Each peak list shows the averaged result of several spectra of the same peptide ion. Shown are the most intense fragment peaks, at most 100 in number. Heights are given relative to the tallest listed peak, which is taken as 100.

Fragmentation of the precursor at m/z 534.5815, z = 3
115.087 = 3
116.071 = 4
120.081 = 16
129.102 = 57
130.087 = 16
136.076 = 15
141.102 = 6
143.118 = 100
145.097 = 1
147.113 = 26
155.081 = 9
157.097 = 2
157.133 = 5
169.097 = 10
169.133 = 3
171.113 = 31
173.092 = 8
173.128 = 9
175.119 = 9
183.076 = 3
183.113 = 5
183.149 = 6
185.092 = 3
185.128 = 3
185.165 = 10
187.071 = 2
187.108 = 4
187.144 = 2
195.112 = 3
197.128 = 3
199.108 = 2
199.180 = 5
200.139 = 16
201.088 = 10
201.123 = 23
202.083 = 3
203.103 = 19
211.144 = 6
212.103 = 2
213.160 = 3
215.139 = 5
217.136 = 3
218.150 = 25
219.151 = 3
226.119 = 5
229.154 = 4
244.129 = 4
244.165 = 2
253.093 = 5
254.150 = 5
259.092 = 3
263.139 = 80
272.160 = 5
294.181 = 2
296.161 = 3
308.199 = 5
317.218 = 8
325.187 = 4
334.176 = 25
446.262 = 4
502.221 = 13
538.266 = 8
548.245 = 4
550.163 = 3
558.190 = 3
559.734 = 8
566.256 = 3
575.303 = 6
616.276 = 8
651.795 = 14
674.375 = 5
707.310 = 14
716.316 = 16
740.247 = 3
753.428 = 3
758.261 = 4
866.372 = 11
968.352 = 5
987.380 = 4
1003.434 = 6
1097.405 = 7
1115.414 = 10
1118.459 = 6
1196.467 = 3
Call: AVEALDHC(+57.02)VD(+45.99)EVAK
Chance of being right: 99%
Other contenders: none in contention
Modifications: carbamidomethylation on C8 and methylthio (MMTS) blocking on D10; Bond coverage: 10 of 13
Annotation: y1 +K = 147.113, y2 +A = 218.150, y3 +V = 317.218, y4 +E = 446.262, y7 +C(+57.02)VD(+45.99) = 866.372, y8 +H = 1003.434, y8^2+ = 502.221, y9 +D = 1118.459, y9^2+ = 559.734, y10^2+ +L = 616.276, y11^2+ +A = 651.795, y12^2+ +E = 716.316, b2 +AV = 171.113, y1-18 = 129.102, y1-17 = 130.087, y2-18 = 200.139, y2-17 = 201.123, y12-18^2+ = 707.310, a2 = 143.118, a3 = 272.160, internal AL-28 = 157.133, internal EA-28 = 173.092, internal EA-18 = 183.076, internal AL = 185.128, internal EA = 201.088, internal DH = 253.093, internal C(+57.02)VD(+45.99)E = 550.163, y2 isotope = 219.151

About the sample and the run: Sample organism: Escherichia coli. Fragmentation: HCD.